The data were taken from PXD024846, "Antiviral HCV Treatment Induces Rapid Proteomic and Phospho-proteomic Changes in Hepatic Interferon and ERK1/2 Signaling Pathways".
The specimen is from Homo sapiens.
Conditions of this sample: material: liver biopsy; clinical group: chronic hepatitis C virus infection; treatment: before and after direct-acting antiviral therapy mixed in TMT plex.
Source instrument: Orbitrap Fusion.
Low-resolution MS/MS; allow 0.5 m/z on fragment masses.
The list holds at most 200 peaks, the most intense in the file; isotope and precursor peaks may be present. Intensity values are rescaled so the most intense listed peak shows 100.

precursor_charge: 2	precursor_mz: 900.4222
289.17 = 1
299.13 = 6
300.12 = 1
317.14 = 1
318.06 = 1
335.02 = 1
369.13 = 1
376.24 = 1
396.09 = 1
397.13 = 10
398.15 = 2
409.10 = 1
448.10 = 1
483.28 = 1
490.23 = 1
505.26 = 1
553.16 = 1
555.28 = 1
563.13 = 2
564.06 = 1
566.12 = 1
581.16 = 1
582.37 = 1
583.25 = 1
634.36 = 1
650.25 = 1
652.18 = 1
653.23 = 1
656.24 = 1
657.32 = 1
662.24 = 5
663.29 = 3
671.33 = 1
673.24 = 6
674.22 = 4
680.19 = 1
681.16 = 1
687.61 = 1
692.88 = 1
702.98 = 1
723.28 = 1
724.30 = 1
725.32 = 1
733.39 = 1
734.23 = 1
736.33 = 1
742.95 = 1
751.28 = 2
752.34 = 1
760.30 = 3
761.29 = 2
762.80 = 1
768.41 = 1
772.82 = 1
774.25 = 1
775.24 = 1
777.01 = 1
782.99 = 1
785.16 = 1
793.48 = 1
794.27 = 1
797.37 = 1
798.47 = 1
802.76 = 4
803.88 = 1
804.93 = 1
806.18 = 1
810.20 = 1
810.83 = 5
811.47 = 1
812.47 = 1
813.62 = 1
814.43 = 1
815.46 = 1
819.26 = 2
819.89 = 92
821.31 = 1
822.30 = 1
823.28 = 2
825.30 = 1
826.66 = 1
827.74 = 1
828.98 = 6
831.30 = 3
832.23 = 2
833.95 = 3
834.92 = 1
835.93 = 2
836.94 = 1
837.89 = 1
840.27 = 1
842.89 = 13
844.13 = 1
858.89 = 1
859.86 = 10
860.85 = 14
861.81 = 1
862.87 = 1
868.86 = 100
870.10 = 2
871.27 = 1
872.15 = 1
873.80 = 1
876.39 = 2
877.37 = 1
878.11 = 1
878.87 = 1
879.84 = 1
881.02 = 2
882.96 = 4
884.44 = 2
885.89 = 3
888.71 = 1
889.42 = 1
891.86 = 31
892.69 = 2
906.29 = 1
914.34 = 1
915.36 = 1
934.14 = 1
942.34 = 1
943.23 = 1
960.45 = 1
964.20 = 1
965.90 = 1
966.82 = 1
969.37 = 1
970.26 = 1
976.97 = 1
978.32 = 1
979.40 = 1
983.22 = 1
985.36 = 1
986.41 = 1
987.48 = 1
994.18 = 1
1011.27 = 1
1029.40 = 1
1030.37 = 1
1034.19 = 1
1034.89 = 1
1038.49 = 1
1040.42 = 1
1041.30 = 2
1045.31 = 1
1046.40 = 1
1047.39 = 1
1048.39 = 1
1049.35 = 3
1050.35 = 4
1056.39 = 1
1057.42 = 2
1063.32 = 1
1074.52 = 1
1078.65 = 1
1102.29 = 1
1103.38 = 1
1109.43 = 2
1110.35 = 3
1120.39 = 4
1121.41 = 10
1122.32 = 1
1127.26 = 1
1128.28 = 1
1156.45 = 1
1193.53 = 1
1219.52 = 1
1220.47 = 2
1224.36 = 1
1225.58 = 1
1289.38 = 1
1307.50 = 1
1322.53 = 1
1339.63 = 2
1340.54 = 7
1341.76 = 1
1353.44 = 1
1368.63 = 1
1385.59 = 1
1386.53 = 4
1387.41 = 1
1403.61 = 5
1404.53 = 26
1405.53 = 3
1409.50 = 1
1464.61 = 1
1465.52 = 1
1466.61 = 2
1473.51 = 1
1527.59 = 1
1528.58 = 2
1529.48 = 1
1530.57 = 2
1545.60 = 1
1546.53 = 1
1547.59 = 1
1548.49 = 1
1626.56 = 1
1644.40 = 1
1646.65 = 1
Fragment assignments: none made
Sequence: no confident match
Observed mass: 1798.830 Da